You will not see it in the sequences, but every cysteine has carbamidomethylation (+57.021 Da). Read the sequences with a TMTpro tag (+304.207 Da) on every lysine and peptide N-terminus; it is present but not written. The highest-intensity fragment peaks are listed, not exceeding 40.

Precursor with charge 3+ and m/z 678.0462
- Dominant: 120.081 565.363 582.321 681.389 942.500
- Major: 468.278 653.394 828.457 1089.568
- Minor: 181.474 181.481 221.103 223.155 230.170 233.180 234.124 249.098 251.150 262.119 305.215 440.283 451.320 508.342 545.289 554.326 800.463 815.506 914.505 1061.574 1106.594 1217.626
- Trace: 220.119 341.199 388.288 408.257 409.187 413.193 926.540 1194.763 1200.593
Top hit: YNVFNFQHIGGK - near certain
PTMs: only the fixed ones; Chemical formula: C83[13C]14H144N20[15N]4O23; Theoretical neutral mass: 2031.1187 Da; Mass error: -1.0 ppm; Share of listed intensity explained: 87%; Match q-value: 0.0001; Source protein: Metabotropic glutamate receptor 3 (Grm3, Q9QYS2); Location: 466-477; Taxon: Mus musculus; Order not fixed by the main ion series: H8-I9
Identified fragments: y1+ 451.32; y2+ 508.34; y3+ 565.36; y5+ 815.51; y5++ 408.26; b1+ 468.28; b2+ 582.32; b3+ 681.39; b4+ 828.46; b5+ 942.50; b6+ 1089.57; b7+ 1217.63; y6-NH3+ 926.54; b7-NH3+ 1200.59; a1+ 440.28; a2+ 554.33; a3+ 653.39; a4+ 800.46; a5+ 914.51; a6+ 1061.57; internal HI-CO 223.16; internal FN-CO 234.12; internal HI 251.15; internal FN 262.12; internal FNF 409.19; internal FQH 413.19; imm F 120.08; intact tag 305.22

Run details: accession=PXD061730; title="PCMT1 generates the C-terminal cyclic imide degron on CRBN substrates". The study covers Homo sapiens and Mus musculus. Proteins were digested with trypsin. Fragment spectra were generated by HCD and measured on Orbitrap Eclipse.